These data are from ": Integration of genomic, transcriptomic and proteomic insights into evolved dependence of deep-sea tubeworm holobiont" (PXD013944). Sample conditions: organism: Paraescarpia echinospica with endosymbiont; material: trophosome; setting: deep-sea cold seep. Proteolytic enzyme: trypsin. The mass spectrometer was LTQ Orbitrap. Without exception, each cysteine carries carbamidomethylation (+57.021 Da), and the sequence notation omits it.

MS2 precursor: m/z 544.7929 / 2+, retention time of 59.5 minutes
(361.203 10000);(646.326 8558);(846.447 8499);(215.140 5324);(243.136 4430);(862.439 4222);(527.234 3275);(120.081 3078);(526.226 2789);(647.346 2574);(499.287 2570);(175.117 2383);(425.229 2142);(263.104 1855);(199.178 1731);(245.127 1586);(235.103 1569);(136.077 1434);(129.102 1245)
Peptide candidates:
  LETVGLDWR (prob. 0.95)
Modifications: none
Elemental formula: C49H77N13O15
Error: +4.6 ppm
Bond coverage: 4 of 8
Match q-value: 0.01
Measured neutral mass: 1087.571 Da
Assigned peaks:
y1	175.12
a2	215.14
b2	243.14
y2	361.20
y5	646.33
y7	846.45